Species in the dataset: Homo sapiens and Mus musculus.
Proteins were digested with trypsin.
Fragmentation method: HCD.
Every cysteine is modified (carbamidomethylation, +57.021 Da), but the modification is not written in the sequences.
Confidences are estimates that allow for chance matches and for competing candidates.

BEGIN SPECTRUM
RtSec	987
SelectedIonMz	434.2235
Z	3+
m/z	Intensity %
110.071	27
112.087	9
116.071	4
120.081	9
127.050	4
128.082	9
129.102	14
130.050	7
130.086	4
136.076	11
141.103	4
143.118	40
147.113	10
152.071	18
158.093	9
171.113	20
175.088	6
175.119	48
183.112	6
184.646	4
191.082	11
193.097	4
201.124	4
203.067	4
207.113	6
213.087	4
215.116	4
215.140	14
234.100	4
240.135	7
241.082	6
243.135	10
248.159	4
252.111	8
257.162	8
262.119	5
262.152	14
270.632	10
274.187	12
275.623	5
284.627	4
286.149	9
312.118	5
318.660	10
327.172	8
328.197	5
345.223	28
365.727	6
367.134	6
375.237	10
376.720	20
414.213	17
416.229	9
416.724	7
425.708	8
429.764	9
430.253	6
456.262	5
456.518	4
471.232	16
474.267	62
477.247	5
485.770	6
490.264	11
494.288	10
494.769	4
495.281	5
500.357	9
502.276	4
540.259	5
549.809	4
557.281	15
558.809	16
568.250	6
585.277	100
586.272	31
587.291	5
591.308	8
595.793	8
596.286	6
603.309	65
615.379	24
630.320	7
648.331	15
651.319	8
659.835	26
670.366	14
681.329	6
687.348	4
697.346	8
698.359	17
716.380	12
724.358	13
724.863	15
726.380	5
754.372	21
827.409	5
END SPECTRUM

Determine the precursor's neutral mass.
The value is 1299.649 Da, the product of (m/z − 1.00728) and 3.

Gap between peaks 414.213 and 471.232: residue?
Observed 57.019, residue mass 57.021, matched to glycine (G).

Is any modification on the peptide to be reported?
Negative.

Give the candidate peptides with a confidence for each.
REQGNIEEAVR, probability 0.99

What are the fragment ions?
mz,ion
175.119,y(1)
274.187,y(2)
345.223,y(3)
474.267,y(4)
603.309,y(5)
716.380,y(6)
286.149,b(2)
414.213,b(3)
471.232,b(4)
585.277,b(5)
698.359,b(6)
827.409,b(7)
158.093,y(1)-NH3
257.162,y(2)-NH3
328.197,y(3)-NH3
456.262,y(4)-H2O
586.272,y(5)-NH3
568.250,b(5)-NH3
284.627,b(5)-NH3^2
681.329,b(6)-NH3
557.281,a(5)
670.366,a(6)
112.087,immonium R-NH3

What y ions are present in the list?
y1, y2, y3, y4, y5 and y6.

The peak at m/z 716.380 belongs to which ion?
At m/z 716.380 the ion is y(6), which denotes the last 6 residues (IEEAVR), charge 1+.